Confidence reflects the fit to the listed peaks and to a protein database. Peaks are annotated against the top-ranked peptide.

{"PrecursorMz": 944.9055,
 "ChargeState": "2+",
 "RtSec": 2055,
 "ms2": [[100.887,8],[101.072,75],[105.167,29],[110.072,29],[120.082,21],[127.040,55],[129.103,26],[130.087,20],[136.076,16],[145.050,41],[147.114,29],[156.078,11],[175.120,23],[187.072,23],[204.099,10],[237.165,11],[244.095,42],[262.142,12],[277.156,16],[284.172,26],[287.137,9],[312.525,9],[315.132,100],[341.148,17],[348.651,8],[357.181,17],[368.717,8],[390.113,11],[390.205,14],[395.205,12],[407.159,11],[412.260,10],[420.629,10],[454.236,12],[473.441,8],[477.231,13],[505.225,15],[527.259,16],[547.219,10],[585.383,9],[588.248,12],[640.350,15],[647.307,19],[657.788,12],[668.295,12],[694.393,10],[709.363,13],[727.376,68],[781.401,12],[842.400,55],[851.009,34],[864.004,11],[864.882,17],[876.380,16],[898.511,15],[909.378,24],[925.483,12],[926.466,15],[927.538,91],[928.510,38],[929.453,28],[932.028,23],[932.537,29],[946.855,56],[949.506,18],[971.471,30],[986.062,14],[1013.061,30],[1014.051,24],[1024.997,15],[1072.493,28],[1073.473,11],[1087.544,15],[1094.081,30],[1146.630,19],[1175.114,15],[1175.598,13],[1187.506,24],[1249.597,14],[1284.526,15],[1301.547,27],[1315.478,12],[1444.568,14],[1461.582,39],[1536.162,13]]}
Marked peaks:
m/z 147.114: y1 +K
m/z 284.172: y2 +H
m/z 527.259: y4 +NE
m/z 640.350: y5 +L
m/z 727.376: y6 +S
m/z 842.400: y7 +N[+0.9840]
m/z 1072.493: y9 +TE
m/z 1187.506: y10 +D
m/z 1301.547: y11 +N
m/z 1461.582: y12 +C[+57.0215]
m/z 909.378: y15 2+ +DQL
m/z 187.072: b2 +AD
m/z 315.132: b3 +Q
m/z 588.248: b5 +LC[+57.0215]
m/z 129.103: y1-H2O
m/z 130.087: y1-NH3
m/z 395.205: y3-H2O
m/z 709.363: y6-H2O
m/z 1284.526: y11-NH3
m/z 1444.568: y12-NH3
m/z 287.137: a3
m/z 357.181: internal DQL
m/z 101.072: imm(Q)
m/z 110.072: imm(H)
Proposed sequence: ADQLC[+57.0215]NDTEN[+0.9840]SLNEHK, almost certain, 99%
PTMs: carbamidomethylation on C5 and deamidation on N10 | Elemental formula: C74H117N23O33S | Matched intensity: 38% | Order taken from the database: T8-E9, N13-E14

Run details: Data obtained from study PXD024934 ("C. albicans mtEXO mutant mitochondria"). Source organism: Candida albicans. The sample: material: isolated mitochondria; extract: FASP trypsin digest. Digestion was done with trypsin. Instrument: LTQ Orbitrap Elite, HCD.